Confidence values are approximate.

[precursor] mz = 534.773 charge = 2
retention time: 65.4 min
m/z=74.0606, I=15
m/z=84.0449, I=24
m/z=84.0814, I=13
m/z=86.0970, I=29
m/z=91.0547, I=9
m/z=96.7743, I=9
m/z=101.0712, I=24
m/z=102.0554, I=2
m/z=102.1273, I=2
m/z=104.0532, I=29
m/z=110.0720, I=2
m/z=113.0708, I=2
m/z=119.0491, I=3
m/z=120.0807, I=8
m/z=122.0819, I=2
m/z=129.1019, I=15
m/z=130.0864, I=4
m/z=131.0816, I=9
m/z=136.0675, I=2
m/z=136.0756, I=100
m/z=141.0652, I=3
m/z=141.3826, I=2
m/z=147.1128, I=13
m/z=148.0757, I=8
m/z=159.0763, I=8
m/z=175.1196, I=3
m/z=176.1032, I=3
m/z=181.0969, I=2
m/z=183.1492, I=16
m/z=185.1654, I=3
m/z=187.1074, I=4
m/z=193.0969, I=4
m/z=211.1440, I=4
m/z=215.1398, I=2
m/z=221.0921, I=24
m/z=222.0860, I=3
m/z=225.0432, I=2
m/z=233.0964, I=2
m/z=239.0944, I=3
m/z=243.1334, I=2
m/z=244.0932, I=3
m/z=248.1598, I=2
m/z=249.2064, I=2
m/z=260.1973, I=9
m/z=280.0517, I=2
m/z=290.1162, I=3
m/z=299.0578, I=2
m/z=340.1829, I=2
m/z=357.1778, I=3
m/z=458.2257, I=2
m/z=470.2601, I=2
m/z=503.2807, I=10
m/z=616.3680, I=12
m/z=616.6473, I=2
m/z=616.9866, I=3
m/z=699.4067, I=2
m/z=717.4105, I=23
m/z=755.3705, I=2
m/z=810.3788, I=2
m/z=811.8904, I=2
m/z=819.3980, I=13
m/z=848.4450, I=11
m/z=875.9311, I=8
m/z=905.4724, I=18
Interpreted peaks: {"74.0606": "immonium T", "84.0449": "immonium E-H2O", "84.0814": "immonium K-NH3", "86.0970": "immonium L/I", "102.0554": "immonium E", "104.0532": "immonium M", "129.1019": "y1-H2O", "130.0864": "y1-NH3", "136.0756": "immonium Y", "147.1128": "y1", "193.0969": "a2", "215.1398": "int. TI", "221.0921": "b2", "233.0964": "int. MT", "243.1334": "int. EL", "244.0932": "int. NE", "260.1973": "y2", "290.1162": "int. GMT", "357.1778": "int. INE", "458.2257": "int. TINE", "470.2601": "int. INEL", "503.2807": "y4", "616.3680": "y5", "699.4067": "y6-H2O", "717.4105": "y6", "848.4450": "y7", "905.4724": "y8"}
Putative peptide: YGMTINELK - 0.99
Chemical formula: C47H77N11O15S
Calculated mass: 1067.5321 Da
Share of listed intensity explained: 68%
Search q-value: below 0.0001

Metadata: Species in the dataset: Escherichia coli and Bacillus subtilis subsp. subtilis 6051-HGW. Cell pellets lysed in SDS/DTT buffer at 95 °C, FASP tryptic digestion; 400-800 ng peptides on C18 precolumn and 50 cm PepMap C18 column, 140 min gradient, Q Exactive Plus, MS1 resolution 70,000, data-dependent MS/MS. Sample details: strain: ATCC 6051; material: cells; medium: Bacillus minimal medium with glucose; treatment: glucose-2-13C labeling; dose: 0% 13C2 glucose (natural abundance). The digesting enzyme was trypsin. The mass spectrometer used was Q Exactive Plus, with HCD as the fragmentation method.